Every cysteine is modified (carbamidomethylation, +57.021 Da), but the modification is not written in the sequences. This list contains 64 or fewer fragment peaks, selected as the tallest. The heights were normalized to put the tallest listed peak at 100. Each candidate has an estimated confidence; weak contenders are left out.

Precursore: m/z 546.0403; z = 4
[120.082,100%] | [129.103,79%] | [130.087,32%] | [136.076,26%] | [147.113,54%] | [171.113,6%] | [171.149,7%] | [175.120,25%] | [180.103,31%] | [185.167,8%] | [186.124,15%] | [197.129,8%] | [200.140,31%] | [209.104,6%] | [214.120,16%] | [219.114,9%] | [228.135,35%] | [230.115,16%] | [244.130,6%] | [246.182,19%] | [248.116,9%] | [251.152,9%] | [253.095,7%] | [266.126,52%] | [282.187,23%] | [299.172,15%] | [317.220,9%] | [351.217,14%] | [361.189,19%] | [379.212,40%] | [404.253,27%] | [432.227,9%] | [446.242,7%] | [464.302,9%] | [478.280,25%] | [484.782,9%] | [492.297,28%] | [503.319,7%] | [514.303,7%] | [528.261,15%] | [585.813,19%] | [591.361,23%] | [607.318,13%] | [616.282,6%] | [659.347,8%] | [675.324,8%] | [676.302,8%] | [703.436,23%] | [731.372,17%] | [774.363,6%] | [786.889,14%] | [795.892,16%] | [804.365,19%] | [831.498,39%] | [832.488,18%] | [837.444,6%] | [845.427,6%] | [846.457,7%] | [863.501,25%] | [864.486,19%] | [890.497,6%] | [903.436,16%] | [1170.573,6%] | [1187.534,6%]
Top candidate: LGAHLVEGSFSDHQSLVSAVK (0.99)
PTMs: none | Calculated monoisotopic mass: 2180.1226 Da | Precursor error: +4.4 ppm | Matched intensity: 57% | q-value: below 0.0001 | Precursor neutral mass: 2180.132 Da | Residues whose order the peaks leave open: L1-G2, A3-H4, G8-S9, S11-D12, S15-L16
Fragment annotation: 120.082 -> imm F | 129.103 -> y1-H2O | 147.113 -> y1 | 266.126 -> int. HQ | 379.212 -> b4 | 831.498 -> y8 | 130.087 -> y1-NH3 | 492.297 -> b5 | 404.253 -> y4 | 591.361 -> b6 | 703.436 -> y7 | 246.182 -> y2 | 585.813 -> y11++ | 731.372 -> y14++ | 795.892 -> y15++ | 351.217 -> a4 | 786.889 -> y15-H2O++ | 251.152 -> int. HL | 464.302 -> a5 | 484.782 -> y9++ | 317.220 -> y3 | 659.347 -> y12++ | 503.319 -> y5 | 253.095 -> int. DH | 846.457 -> b9-H2O | 845.427 -> y16++ | 209.104 -> int. AH | 171.113 -> b2 | 774.363 -> b15-H2O++

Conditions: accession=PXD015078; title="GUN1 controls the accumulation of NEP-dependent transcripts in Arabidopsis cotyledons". The sample was sourced from Arabidopsis thaliana. Experimental condition: strain: Col-0; genotype: wild type; material: seedlings (cotyledons); treatment: none (no lincomycin); time: 6 days after sowing; extract: soluble protein fraction. Proteins were cut into peptides with trypsin. MS instrument: Q Exactive.